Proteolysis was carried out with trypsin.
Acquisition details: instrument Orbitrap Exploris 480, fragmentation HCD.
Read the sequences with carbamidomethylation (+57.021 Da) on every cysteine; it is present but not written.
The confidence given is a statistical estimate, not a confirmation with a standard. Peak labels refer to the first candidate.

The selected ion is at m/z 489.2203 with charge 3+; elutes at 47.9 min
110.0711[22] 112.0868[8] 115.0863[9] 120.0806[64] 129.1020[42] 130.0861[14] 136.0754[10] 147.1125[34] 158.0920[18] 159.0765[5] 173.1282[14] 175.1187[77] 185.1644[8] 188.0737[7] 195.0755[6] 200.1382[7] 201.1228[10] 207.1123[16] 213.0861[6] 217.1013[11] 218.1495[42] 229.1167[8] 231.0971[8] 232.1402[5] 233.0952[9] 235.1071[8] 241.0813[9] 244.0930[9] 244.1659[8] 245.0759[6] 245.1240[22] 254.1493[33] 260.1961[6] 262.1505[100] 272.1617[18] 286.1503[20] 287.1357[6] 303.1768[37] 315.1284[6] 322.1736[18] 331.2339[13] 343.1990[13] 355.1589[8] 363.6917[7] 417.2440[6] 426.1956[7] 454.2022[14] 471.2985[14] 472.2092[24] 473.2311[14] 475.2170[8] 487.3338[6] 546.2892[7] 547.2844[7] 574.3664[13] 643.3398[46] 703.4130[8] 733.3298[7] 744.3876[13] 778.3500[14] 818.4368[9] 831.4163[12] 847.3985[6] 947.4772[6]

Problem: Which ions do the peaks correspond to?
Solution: {"175.12": "y1+ +R", "487.33": "y4+ +ALK", "574.37": "y5+ +S", "703.41": "y6+ +E", "818.44": "y7+ +D", "947.48": "y8+ +E", "158.09": "y1-NH3+", "200.14": "y3-NH3++", "343.20": "y6-H2O++", "233.10": "a2+", "733.33": "precursor++", "112.09": "R-NH3 immonium"}

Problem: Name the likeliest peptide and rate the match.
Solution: MEEEEDESALKR
Posterior probability: 0.99
Could also be: nothing close
Apparently also in the isolation window: FSTPEQAAK [z=2] - y1+ 147.11, y2+ 218.15, b2+ 235.11, y4+ 417.24, y5+ 546.29, y6+ 643.34, y7+ 744.39, y8+ 831.42